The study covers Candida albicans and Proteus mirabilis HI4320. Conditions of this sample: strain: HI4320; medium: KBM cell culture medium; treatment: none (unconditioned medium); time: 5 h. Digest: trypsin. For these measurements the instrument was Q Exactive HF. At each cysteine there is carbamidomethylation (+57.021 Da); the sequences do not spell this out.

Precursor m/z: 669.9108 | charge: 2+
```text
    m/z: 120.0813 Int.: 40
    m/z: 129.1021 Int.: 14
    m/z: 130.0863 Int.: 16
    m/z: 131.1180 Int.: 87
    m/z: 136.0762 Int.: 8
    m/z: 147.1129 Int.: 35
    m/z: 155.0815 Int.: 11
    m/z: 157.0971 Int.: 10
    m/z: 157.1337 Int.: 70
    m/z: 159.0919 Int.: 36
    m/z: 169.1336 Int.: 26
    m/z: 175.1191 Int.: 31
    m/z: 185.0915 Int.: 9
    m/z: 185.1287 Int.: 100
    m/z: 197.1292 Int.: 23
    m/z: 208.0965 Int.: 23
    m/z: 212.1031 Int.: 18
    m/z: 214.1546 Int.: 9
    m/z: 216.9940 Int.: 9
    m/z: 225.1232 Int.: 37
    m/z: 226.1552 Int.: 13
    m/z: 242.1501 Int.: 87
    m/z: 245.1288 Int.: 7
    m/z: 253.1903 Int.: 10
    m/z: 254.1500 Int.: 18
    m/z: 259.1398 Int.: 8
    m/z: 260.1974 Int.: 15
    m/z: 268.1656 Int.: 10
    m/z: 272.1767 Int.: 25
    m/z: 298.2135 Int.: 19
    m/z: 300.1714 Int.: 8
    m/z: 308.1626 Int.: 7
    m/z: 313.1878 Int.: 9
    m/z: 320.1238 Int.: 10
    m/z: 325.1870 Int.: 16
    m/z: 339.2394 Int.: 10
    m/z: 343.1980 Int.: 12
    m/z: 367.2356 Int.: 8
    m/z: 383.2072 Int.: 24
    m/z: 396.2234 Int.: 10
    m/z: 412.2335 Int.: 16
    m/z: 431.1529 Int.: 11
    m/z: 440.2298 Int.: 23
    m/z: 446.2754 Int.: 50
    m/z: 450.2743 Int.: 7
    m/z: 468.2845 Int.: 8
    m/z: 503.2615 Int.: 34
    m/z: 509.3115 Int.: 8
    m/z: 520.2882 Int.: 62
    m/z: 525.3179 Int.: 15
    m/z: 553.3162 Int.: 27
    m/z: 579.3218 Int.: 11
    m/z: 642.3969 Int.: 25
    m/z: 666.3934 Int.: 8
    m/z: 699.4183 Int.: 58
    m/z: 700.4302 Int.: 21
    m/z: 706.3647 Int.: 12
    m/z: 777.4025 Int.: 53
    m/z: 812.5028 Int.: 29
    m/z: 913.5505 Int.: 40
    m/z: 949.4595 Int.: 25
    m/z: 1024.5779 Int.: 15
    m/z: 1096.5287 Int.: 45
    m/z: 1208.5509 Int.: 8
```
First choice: LALQTLGPVWIK
Assignment confidence: high, 99%
Mods: none
Chemical formula: C65H107N15O15
Error: -0.0 ppm
Organism: Proteus mirabilis
Order taken from the database: L1-A2, P8-V9
Explained peaks:
y1-H2O+: 129.1021
y1-NH3+: 130.0863
y1+: 147.1129
a2+: 157.1337
W immonium: 159.0919
b2+: 185.1287
int GPV: 254.1500
y2+: 260.1974
int LGP: 268.1656
b3+: 298.2135
int ALQ: 313.1878
int LQT-H2O: 325.1870
int LQT: 343.1980
int LGPV: 367.2356
int PVW: 383.2072
int GPVW: 440.2298
y3+: 446.2754
b5-H2O+: 509.3115
y5+: 642.3969
y6+: 699.4183
y7+: 812.5028
y8+: 913.5505
y9-NH3+: 1024.5779